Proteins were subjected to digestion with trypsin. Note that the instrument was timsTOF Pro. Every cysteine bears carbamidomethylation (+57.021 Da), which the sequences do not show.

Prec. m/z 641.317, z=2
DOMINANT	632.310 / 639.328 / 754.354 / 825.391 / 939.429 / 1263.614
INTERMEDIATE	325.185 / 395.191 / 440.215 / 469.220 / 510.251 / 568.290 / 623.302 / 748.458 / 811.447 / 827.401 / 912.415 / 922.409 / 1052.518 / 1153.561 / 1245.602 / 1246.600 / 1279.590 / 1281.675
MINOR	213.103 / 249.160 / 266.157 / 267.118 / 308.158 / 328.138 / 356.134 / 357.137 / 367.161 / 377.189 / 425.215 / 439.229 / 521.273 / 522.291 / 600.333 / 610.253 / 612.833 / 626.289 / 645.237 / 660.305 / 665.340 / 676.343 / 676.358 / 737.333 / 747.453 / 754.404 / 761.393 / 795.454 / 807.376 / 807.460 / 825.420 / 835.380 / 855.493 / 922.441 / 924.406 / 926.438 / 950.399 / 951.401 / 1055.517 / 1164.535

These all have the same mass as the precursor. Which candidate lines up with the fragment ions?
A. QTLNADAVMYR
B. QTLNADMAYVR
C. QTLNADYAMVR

The answer is A. Counting the matched b and y ions gives 8 for A, 6 for B and 6 for C.

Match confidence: near certain
Ions assigned:
325.185  b3-18
439.229  b4-18
440.215  b4-17
469.220  y3
568.290  y4
632.310  prec-18(2+)
639.328  y5
737.333  y6-17
754.354  y6
807.376  y7-18
825.391  y7
922.409  y8-17
926.438  b9-18
939.429  y8
1052.518  y9
1153.561  y10